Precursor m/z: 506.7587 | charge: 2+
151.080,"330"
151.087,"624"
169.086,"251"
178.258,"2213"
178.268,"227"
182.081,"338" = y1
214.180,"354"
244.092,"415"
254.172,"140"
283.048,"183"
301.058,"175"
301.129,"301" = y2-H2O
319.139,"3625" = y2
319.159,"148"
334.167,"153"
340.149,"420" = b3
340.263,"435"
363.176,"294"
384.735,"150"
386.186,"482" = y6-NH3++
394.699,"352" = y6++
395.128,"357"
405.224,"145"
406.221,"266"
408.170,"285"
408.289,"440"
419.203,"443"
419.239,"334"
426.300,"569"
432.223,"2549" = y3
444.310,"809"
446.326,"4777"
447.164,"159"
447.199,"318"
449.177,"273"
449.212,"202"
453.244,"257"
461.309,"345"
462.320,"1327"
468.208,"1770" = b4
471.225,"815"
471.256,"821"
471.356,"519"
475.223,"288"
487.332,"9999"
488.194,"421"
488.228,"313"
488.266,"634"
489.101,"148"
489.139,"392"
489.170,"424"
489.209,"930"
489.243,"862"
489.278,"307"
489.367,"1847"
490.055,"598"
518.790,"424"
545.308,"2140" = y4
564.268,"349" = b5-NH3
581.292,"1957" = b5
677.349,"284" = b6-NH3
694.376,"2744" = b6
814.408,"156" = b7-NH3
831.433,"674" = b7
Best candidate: [Gln->pyro-Glu]-QLDQLLHY, very high
Mods: cyclisation to pyroglutamate on the N-terminus | Chemical formula: C47H69N11O14 | Calculated mass: 1011.5025 Da | Precursor error: +0.3 ppm | Matched intensity: 33% | Cleavages seen: 6 of 7 | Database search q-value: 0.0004 | From protein: Secretogranin-1 (CHGB, P05060) | Protein positions: 606-613 | Neutral mass: 1011.503 Da | Order not shown by the fragments: Q1-L2

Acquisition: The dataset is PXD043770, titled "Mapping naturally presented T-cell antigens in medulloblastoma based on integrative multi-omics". Sample: Homo sapiens. Recorded for this sample: material: brain tumor tissue; clinical group: medulloblastoma; extract: HLA class I immunoprecipitation (W6/32). Sample preparation did not include digestion with a protease. Setup: Orbitrap Fusion Lumos, CID.